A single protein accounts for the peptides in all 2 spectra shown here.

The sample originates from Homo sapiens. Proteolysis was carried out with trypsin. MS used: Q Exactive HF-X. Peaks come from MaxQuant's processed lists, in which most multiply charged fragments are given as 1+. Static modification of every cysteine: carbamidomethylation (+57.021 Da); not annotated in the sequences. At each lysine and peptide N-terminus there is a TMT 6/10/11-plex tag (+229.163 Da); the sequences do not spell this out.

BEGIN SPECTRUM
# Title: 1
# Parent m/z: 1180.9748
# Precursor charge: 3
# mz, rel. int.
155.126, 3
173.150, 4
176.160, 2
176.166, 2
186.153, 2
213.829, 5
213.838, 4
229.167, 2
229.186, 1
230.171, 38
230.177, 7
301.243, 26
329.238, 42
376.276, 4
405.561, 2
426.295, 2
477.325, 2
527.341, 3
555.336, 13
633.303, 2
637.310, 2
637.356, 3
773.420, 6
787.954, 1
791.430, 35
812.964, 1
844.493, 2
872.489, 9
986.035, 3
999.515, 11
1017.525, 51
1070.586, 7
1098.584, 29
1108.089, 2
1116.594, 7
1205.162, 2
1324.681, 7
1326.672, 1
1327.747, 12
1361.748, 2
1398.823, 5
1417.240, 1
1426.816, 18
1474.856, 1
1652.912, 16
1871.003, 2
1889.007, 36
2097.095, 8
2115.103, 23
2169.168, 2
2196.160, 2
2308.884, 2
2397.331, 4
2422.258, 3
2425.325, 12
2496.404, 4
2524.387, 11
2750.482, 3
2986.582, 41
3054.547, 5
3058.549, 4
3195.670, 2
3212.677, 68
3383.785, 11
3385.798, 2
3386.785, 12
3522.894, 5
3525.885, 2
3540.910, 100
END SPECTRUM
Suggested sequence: VPEPGCTKVPEPGCTKVPEPGCTK
Confidence: 99%
Annotated peaks: 230.171 cleaved tag; 301.243 a1; 329.238 b1; 376.276 y1; 426.295 b2; 477.325 y2; 527.341 a3; 555.336 b3; 637.356 y3; 773.420 y5-H2O; 787.954 y10 2+; 791.430 y5; 872.489 PGCTKV internal; 999.515 y7-H2O; 1017.525 y7; 1098.584 y8-H2O; 1116.594 y8; 1327.747 b8; 1398.823 a9; 1426.816 b9; 1652.912 b11; 1871.003 y13-H2O; 1889.007 y13; 2097.095 y15-H2O; 2115.103 y15; 2196.160 y16-H2O; 2397.331 a16; 2425.325 b16; 2496.404 a17; 2524.387 b17; 2750.482 b19; 2986.582 y21; 3195.670 y23-NH3; 3212.677 y23; 3540.910 prec

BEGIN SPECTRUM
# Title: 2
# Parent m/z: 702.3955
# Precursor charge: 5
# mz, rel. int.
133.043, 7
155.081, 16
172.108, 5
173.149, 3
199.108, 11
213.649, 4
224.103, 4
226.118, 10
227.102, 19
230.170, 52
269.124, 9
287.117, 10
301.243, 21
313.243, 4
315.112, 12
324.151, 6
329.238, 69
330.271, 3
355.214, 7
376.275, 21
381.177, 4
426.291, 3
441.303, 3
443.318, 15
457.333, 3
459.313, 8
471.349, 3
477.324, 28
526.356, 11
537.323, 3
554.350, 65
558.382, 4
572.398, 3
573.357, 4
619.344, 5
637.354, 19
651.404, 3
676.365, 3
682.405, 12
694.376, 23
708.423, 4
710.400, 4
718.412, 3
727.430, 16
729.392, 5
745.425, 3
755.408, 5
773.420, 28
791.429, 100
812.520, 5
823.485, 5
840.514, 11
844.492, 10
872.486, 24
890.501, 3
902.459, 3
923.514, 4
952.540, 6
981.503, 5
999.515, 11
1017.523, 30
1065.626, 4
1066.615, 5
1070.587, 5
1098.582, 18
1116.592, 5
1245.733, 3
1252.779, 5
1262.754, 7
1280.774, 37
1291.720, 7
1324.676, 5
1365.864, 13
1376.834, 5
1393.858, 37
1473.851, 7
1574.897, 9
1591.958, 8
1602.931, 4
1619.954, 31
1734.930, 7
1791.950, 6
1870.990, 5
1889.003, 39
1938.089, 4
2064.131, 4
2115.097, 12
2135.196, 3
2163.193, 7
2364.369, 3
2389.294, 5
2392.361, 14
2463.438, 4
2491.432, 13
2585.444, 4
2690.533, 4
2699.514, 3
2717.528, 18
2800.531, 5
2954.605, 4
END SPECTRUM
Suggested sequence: VPQPGNTKIPEPGCTKVPEPGCTK
Confidence: 99%
Annotated peaks: 133.043 Imm-C(cam); 155.081 PG internal; 199.108 PE-CO internal; 226.118 PQ internal; 227.102 PE internal; 230.170 cleaved tag; 269.124 PGN internal; 301.243 a1; 315.112 PGC internal; 329.238 b1; 376.275 y1; 381.177 PEPG internal; 426.291 b2; 457.333 KV internal; 459.313 y2-H2O; 471.349 KI internal; 477.324 y2; 526.356 a3; 537.323 b3-NH3; 554.350 b3; 558.382 TKV internal; 572.398 TKI internal; 573.357 NTK internal; 619.344 y3-H2O; 637.354 y3; 651.404 b4; 676.365 y4-H2O; 694.376 y4; 708.423 b5; 718.412 CTKV internal; 727.430 PGNTK internal; 773.420 y5-H2O; 791.429 y5; 840.514 PGNTKI internal; 872.486 PGCTKV internal; 902.459 y6-H2O; 923.514 b7; 999.515 y7-H2O; 1017.523 y7; 1098.582 y8-H2O; 1116.592 y8; 1252.779 a8; 1262.754 b8-H2O; 1280.774 b8; 1365.864 a9; 1376.834 b9-NH3; 1393.858 b9; 1473.851 y9; 1574.897 y10; 1591.958 a11; 1602.931 b11-NH3; 1619.954 b11; 1734.930 y11; 1791.950 y12; 1870.990 y13-H2O; 1889.003 y13; 2115.097 y15; 2364.369 a16; 2392.361 b16; 2463.438 a17; 2491.432 b17; 2585.444 y17; 2699.514 b19-H2O; 2717.528 b19; 2800.531 y19; 2954.605 y21

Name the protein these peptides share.
Small proline-rich protein 3 (SPRR3, Q9UBC9).

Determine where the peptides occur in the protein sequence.
VPQPGNTKIPEPGCTKVPEPGCTK (45-68), VPEPGCTKVPEPGCTKVPEPGCTK (61-84).

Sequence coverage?
Residues covered: 40; residues in the protein: 169; coverage: 24%.